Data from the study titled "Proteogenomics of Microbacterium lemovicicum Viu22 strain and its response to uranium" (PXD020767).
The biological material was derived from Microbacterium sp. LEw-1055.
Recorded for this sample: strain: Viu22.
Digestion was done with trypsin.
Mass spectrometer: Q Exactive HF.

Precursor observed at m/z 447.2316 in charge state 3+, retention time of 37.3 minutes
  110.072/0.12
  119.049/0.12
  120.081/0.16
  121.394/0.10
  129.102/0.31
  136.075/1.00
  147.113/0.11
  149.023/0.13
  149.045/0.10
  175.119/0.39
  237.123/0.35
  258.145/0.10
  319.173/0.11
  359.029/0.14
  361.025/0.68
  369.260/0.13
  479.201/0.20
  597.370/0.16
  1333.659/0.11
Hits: {"RLVIDTYC(+57.02)GSR": "99%"}
PTMs: carbamidomethylation on C8
Precursor error: +1.2 ppm
Bond coverage: 5 of 10
Precursor neutral mass: 1338.673 Da
Order taken from the database: R1-V3, I4-D5, T6-Y7, G9-S10
Peak identities:
- 175.119: y1
- 319.173: y3
- 479.201: y4
- 369.260: b3
- 597.370: b5
- 136.075: Y immonium